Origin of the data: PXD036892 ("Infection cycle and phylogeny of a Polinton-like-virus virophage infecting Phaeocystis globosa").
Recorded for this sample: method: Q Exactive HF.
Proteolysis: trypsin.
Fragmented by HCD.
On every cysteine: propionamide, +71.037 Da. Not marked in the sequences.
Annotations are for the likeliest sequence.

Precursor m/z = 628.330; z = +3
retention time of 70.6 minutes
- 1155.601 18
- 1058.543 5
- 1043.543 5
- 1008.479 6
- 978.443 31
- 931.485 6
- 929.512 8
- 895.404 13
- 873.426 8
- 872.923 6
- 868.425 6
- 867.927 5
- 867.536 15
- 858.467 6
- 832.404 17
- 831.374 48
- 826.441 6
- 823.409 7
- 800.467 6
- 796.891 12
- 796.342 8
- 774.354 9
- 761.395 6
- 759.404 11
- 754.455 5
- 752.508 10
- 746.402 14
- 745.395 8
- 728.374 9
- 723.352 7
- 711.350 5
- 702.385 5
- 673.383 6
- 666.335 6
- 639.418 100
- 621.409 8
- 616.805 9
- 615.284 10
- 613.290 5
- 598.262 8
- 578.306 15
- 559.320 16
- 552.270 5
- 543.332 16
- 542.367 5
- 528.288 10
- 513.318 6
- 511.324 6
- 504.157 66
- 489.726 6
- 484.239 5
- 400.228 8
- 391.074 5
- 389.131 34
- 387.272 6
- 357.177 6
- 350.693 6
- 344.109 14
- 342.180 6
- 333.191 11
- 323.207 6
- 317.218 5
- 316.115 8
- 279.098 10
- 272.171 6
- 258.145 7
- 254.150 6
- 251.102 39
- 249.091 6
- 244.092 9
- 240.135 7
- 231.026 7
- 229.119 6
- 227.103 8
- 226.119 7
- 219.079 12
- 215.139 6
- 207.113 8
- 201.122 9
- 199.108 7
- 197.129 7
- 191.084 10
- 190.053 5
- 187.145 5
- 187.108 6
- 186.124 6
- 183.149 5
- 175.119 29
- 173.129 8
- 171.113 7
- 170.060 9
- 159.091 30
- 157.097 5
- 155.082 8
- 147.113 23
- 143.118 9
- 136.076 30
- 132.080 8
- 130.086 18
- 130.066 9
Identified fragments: 159.091 imm(W); 147.113 y1; 1155.601 y9; 130.086 y1-NH3; 543.332 y4; 578.306 y9++; 333.191 y2; 615.284 b5; 728.374 b6; 598.262 b5-NH3; 929.512 y7; 800.467 y6; 272.171 y4++; 1058.543 y8; 711.350 b6-NH3
Peptide call: WGKNEIPEEKEPLWK [99%]
Molecular formula: C88H131N21O25 | Bond coverage: 8 of 14 | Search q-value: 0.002 | Protein match: Plasma membrane ATPase (PANT1444_LOCUS19068, A0A7S0I0Q1) | Location: 39-53